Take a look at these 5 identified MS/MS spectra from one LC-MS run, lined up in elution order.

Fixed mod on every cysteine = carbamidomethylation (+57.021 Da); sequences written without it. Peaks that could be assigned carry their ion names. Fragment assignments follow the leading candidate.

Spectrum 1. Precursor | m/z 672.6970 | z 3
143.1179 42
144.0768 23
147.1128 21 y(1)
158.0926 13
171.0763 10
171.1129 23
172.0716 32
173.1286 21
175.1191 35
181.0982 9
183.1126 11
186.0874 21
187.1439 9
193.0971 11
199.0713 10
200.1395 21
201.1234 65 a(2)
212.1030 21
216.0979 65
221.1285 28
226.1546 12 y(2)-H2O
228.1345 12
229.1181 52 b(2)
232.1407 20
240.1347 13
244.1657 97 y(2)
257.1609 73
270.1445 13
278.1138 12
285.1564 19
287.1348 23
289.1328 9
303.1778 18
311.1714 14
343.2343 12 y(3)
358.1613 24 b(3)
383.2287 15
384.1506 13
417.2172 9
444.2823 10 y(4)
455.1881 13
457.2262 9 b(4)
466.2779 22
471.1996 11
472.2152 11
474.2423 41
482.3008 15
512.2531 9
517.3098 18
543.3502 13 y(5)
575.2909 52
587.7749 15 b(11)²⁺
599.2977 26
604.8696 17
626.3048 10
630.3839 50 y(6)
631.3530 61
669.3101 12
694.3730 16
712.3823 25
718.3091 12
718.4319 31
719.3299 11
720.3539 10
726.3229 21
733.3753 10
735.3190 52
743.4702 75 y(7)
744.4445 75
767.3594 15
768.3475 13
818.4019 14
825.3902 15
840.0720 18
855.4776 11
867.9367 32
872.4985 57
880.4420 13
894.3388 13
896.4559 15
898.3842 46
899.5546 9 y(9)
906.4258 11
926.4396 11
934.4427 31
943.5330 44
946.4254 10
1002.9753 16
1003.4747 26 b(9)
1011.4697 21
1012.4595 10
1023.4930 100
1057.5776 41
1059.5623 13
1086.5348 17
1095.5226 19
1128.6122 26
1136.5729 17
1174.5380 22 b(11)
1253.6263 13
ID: VEEVKASMENGVLSVTVPK (confidence 99%)

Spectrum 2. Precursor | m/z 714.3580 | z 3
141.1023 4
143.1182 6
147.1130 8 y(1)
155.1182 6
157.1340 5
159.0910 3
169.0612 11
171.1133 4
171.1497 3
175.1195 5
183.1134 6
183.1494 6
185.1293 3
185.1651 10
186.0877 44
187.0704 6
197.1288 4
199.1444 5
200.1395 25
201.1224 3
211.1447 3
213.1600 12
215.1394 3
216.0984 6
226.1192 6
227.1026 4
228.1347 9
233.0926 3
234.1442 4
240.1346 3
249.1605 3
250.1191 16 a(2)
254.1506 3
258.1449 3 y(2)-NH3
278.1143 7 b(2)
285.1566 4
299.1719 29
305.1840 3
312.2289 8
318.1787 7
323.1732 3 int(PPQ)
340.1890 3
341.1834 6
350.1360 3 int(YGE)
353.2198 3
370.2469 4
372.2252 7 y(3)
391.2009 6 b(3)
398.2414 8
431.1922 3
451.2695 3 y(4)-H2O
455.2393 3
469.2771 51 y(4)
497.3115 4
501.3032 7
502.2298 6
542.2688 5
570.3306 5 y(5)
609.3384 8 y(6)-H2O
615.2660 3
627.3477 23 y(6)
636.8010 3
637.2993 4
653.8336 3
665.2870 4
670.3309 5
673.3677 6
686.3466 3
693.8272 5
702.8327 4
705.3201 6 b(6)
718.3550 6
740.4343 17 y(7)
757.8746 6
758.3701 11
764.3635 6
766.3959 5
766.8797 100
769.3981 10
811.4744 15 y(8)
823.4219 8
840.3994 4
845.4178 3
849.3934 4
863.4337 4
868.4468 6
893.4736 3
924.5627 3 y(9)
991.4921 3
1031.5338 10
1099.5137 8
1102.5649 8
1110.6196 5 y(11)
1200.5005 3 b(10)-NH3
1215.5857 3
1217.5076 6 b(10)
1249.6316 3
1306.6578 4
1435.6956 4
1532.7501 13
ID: NYLDAQYYGEIAIGTPPQK (confidence 99%)

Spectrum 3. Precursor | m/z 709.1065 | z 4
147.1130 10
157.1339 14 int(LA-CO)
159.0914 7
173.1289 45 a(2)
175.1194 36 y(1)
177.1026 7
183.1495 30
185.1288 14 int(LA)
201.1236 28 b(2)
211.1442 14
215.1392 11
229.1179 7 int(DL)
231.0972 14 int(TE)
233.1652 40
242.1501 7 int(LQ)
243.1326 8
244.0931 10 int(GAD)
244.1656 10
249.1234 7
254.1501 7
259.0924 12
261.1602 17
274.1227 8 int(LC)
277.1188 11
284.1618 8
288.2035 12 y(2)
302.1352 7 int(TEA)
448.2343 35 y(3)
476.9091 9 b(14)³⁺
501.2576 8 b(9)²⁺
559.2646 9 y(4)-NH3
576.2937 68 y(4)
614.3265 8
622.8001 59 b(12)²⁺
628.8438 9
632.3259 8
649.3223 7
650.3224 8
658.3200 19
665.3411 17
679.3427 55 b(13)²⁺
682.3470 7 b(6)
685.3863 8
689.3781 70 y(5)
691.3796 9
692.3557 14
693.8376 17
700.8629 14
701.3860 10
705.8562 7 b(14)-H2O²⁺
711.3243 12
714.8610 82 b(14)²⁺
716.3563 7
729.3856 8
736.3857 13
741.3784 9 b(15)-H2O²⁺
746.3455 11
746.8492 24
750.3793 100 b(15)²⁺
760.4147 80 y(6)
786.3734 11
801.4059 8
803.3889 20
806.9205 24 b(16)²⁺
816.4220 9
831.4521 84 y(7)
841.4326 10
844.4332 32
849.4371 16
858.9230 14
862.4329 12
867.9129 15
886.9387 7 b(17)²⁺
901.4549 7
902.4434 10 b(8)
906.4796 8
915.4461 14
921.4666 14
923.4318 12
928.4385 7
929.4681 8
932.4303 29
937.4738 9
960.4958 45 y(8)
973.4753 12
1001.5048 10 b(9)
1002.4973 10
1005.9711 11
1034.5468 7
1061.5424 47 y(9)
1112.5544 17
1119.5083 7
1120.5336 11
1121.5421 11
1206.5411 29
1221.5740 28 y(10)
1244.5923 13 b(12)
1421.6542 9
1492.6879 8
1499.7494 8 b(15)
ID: ISKDTHGYVGADLAALCTEAALQCIR (confidence 99%)

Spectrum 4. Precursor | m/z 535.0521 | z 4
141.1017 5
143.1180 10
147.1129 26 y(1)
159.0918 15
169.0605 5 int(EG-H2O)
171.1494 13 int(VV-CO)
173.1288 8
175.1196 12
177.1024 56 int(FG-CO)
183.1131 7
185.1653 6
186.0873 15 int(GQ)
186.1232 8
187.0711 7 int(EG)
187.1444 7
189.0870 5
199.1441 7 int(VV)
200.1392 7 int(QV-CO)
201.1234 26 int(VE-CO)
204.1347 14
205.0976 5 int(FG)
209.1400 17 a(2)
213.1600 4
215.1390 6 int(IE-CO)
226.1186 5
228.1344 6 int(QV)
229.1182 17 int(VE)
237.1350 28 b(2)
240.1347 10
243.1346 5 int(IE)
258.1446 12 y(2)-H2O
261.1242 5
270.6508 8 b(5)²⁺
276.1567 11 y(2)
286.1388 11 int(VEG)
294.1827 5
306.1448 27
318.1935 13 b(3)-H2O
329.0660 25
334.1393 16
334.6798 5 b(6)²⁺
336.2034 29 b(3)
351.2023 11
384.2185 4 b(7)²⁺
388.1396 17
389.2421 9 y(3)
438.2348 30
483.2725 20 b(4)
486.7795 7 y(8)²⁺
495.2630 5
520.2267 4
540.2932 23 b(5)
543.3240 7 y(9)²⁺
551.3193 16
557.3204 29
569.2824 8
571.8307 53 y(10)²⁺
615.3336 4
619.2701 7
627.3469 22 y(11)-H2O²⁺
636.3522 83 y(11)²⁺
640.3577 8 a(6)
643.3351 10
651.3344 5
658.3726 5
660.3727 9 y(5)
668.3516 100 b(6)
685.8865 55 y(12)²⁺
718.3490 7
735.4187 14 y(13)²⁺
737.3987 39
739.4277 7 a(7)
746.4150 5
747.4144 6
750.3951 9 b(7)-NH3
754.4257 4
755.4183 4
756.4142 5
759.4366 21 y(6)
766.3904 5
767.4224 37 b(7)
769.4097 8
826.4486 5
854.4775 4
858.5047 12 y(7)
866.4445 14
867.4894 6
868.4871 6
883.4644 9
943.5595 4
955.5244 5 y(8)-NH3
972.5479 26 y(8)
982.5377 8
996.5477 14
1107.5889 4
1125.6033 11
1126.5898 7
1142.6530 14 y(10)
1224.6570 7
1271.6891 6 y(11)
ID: HVVFGQVVEGLNVVRDIEK (confidence 99%)

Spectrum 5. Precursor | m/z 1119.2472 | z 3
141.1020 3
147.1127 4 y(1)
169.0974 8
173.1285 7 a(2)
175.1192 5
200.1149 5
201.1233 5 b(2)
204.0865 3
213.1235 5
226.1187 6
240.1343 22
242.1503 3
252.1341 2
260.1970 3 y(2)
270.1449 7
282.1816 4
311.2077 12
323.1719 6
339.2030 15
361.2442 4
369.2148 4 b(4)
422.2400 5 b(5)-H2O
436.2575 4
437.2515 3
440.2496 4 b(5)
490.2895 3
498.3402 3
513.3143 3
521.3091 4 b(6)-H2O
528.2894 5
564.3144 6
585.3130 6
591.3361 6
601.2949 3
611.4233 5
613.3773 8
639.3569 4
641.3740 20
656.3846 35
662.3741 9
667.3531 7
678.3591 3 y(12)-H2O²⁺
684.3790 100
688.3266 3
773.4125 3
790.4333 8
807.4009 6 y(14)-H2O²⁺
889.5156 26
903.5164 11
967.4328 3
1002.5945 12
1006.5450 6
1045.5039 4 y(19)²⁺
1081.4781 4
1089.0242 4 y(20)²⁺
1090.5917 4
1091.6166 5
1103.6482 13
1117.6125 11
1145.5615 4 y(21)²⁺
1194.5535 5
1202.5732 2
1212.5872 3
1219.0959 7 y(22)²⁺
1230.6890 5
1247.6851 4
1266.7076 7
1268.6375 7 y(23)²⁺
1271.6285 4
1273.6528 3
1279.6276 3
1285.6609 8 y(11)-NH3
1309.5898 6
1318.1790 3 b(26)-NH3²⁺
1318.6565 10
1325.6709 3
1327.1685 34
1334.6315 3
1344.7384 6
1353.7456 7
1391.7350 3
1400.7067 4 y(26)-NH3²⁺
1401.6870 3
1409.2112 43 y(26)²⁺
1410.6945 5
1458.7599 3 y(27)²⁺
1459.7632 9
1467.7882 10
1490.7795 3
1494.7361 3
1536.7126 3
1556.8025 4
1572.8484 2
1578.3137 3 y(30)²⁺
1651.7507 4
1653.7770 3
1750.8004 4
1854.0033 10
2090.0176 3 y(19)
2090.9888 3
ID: TVPAAVPAIVFLSGGQSEEEATRNLNAMNQLK (confidence 90%)

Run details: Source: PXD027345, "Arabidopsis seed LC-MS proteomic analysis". The sample derives from Arabidopsis thaliana. Recorded for this sample: strain: Columbia-0; material: germinating seeds; genotype: wild type; extract: total protein, chloroform/methanol precipitation, tryptic digest. Digest: trypsin. Acquisition details: instrument Q Exactive HF, fragmentation HCD.